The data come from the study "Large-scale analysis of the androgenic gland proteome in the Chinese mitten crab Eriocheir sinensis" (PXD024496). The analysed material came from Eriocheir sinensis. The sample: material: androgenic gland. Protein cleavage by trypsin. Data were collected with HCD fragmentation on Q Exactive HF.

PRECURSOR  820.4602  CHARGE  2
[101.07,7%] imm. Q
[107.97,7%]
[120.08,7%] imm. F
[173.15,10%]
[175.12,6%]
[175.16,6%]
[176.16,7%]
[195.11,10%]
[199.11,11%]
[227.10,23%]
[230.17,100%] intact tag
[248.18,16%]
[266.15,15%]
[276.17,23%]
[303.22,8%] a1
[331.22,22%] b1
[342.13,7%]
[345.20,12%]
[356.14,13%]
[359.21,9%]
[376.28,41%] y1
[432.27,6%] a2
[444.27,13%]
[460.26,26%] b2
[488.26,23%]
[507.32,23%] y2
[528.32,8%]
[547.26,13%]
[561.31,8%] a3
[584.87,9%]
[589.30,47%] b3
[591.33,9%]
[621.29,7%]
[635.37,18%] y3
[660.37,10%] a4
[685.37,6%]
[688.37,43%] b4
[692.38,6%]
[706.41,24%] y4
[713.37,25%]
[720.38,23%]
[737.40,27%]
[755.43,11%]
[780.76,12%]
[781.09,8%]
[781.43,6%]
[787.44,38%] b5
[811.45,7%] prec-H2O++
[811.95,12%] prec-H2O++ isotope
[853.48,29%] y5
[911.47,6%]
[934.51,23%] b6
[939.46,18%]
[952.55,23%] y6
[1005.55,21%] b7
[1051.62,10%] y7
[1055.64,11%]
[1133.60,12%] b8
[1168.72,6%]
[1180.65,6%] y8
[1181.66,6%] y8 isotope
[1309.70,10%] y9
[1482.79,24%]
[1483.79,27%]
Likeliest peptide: (tmt)-TEEVVFAQMK(tmt)
Estimated confidence: 99%
Next best: none in contention
Precursor error: +0.1 ppm; Protein: Triosephosphate isomerase (E2IQA7); Neutral mass: 1638.906 Da